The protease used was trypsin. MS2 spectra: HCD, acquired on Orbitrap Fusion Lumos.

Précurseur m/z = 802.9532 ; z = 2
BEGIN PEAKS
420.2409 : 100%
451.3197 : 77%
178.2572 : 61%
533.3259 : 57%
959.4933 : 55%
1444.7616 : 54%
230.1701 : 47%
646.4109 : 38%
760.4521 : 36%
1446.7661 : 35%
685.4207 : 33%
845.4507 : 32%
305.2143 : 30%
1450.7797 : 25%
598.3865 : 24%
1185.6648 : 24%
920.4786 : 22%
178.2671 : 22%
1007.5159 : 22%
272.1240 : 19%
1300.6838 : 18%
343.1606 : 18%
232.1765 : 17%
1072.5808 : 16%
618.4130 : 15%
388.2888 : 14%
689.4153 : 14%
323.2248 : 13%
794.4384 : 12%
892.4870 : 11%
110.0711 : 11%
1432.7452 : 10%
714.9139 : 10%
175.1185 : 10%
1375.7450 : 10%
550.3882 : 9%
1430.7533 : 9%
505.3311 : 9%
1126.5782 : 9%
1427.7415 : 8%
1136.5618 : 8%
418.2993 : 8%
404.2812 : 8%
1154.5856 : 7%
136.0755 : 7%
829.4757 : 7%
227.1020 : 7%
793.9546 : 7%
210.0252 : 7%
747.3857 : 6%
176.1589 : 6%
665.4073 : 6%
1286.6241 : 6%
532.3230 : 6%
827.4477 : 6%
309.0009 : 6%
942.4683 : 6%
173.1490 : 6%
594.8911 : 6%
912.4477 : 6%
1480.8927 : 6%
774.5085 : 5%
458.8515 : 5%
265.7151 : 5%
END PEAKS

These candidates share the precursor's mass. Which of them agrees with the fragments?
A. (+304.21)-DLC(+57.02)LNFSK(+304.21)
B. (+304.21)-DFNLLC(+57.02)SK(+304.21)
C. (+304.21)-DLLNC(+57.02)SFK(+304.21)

Answer: C

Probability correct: 0.99
Explained peaks: 305.2143 -> cleaved tag, 420.2409 -> b1, 451.3197 -> y1, 505.3311 -> a2, 533.3259 -> b2, 598.3865 -> y2, 618.4130 -> a3, 646.4109 -> b3, 685.4207 -> y3, 760.4521 -> b4, 794.4384 -> precursor-NH3++, 827.4477 -> y4-H2O, 845.4507 -> y4, 892.4870 -> a5, 920.4786 -> b5, 942.4683 -> y5-NH3, 959.4933 -> y5, 1007.5159 -> b6, 1072.5808 -> y6, 1154.5856 -> b7, 1185.6648 -> y7